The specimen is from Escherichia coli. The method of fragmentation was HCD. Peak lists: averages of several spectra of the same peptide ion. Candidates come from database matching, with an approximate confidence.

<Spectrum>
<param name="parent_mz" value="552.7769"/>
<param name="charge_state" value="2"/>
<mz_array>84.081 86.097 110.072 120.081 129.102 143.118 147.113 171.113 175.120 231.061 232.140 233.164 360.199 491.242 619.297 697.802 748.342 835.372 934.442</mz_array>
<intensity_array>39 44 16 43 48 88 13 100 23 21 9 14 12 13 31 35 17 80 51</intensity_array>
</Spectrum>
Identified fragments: y1 (175.120), y2 (232.140), y3 (360.199), y4 (491.242), y5 (619.297), y6 (748.342), y7 (835.372), y8 (934.442), b2 (171.113), a2 (143.118)
Best match: AVVSEQMQGR
Confidence: confident, 99%
Other candidates: n/a
Mods: none
Theoretical neutral mass: 1103.5393 Da
Explained intensity: 61%
Bond coverage: 8 of 9
Protein: Anaerobic ribonucleoside-triphosphate reductase (nrdD, P28903)
Residues: 44-53
Protein's organism: Escherichia coli